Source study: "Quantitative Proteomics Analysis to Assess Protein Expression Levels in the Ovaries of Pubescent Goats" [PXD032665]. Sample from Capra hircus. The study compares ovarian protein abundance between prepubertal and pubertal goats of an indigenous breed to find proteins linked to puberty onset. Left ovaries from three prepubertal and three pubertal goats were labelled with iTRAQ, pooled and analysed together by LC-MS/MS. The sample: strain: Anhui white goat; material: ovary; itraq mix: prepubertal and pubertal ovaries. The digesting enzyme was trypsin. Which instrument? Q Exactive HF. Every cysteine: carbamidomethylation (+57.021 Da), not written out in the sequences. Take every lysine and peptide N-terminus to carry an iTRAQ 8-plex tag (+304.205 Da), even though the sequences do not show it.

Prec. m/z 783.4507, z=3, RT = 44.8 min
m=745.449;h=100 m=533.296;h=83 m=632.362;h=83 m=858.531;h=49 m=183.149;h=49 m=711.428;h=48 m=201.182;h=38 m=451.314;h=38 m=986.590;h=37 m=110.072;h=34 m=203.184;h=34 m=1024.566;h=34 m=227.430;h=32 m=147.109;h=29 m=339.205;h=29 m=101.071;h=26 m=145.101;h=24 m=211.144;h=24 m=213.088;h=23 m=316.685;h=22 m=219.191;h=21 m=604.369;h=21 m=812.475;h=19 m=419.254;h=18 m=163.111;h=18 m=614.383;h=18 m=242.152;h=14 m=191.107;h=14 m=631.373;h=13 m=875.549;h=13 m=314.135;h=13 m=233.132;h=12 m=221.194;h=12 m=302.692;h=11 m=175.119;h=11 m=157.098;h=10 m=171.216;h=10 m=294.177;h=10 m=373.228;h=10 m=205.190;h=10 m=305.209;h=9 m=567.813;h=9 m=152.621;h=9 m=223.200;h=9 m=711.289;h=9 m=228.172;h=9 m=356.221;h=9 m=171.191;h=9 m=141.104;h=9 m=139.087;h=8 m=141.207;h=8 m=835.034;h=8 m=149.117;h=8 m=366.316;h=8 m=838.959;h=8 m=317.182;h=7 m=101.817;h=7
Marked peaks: 451.31 = y(1), 614.38 = y(2), 711.43 = y(3), 356.22 = y(3) 2+, 812.48 = y(4), 1024.57 = y(6), 419.25 = b(1), 533.30 = b(2), 632.36 = b(3), 745.45 = b(4), 858.53 = b(5), 986.59 = b(6), 567.81 = y(7)-H2O 2+, 604.37 = a(3), 183.15 = internal PL-CO, 211.14 = internal PL, 213.09 = internal PD, 314.14 = internal PDT, 101.07 = imm. Q, 305.21 = cleaved tag
Sequences that fit:
- NNVILQPLQPDTPYK 99%
PTMs: only the fixed ones
Monoisotopic mass: 2347.3361 Da
Error: -2.5 ppm
Explained intensity: 56%
Backbone bonds with an ion: 11 of 14
Observed mass: 2347.330 Da
Residues the ladder does not order: P7-Q9, P10-D11